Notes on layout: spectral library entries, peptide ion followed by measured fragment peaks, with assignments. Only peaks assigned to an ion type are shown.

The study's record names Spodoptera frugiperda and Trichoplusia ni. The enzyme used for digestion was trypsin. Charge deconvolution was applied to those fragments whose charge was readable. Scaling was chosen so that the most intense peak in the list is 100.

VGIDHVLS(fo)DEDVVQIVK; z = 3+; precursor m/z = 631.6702
[1208.545,100] b_11
[586.393,93] y_5
[522.268,68] b_5
[800.488,58] y_7
[621.337,51] b_6
[1159.585,50] y_10
[964.475,50] b_9
[734.421,46] b_7
[1272.667,42] y_11
[487.324,39] y_4
[685.461,37] y_6
[929.533,26] y_8
[1307.615,25] b_12
[494.272,23] a_5
[246.182,22] y_2
[228.135,18] int VQ
[147.113,18] y_1
[341.218,17] int VQI
[359.265,17] y_3
[423.199,17] int GIDH
[1044.552,17] y_9
[470.300,14] y_4-NH3
[593.341,14] a_6
Match confidence: 90%

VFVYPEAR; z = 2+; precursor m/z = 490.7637
[734.384,100] y_6
[635.316,67] y_5
[219.150,53] a_2
[472.252,49] y_4
[247.144,46] b_2
[120.081,23] imm(F)
[881.453,22] y_7
[246.156,16] y_2
[455.226,9] y_4-NH3
[346.213,8] b_3
[235.145,5] int VY-CO
[136.076,5] imm(Y)
[175.119,5] y_1
[236.630,4] y_4^2
[618.289,4] y_5-NH3
[227.103,2] int PE
[298.142,2] int PEA
[263.139,2] int VY
[375.198,2] y_3
[617.311,1] y_5-H2O
Match confidence: 99%

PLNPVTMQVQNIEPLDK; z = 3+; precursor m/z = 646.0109
[472.278,100] y_4
[228.135,65] int LN
[828.449,44] y_7
[956.507,33] y_8
[583.311,33] y_5-H2O
[622.358,32] b_6
[325.188,31] b_3
[881.462,24] b_8
[604.350,19] b_6-H2O
[601.321,12] y_5
[262.142,11] y_2
[200.139,10] int LN-CO
[521.309,10] b_5
[183.150,10] a_2
[147.113,9] y_1
[939.475,8] y_8-NH3
[714.404,8] y_6
[422.241,8] b_4
[470.235,7] int QVQN
[326.170,7] int PLD
[260.107,7] int MQ
Match confidence: 99%